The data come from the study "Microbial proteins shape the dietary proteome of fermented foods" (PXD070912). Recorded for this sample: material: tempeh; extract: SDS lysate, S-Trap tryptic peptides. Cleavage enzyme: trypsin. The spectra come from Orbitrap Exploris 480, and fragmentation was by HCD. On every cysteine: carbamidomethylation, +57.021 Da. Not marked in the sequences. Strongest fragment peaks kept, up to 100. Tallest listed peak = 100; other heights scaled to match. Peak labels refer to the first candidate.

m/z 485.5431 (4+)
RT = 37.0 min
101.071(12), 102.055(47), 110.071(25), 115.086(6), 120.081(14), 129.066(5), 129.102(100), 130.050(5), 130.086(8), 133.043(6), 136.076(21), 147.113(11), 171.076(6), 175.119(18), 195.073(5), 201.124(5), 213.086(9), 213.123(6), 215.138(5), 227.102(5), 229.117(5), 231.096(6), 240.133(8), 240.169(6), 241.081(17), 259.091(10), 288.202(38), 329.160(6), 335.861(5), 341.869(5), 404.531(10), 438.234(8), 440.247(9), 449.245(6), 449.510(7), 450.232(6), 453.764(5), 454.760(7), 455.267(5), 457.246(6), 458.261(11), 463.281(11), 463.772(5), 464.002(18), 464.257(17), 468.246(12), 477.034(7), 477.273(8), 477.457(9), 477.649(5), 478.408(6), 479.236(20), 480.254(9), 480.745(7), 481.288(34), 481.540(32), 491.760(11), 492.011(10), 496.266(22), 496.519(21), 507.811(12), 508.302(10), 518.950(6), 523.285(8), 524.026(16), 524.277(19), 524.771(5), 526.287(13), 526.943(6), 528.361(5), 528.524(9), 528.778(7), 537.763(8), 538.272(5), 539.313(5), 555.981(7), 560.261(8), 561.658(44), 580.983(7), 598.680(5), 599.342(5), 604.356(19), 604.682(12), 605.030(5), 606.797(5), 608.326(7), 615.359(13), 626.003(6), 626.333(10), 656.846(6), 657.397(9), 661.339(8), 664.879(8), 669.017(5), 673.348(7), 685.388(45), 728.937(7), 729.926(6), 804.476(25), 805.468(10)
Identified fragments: y1 = 147.113, y4 = 528.361, y5 = 657.397, y6 = 804.476, y8²⁺ = 507.811, y10²⁺ = 615.359, y11²⁺ = 664.879, y12²⁺ = 728.937, y14³⁺ = 561.658, y15³⁺ = 604.356, b2²⁺ = 129.102, b8²⁺ = 463.281, y1-NH3 = 130.086, b2-NH3 = 240.169, b8-NH3²⁺ = 454.760, prec-NH3⁴⁺ = 481.288, internal EKVT = 458.261, imm E = 102.055, imm F = 120.081, prec-NH3⁴⁺ 13C = 481.540
Peptide call: KKPEKVTNPLFEKRPK - 0.99
Modified residues: none
Formula: C89H151N25O23
Precursor error: +0.9 ppm
Bonds covered: 10 of 15
Precursor neutral mass: 1938.143 Da
Residues whose order the peaks leave open: P3-E4, T7-N8, P9-L10, K13-P15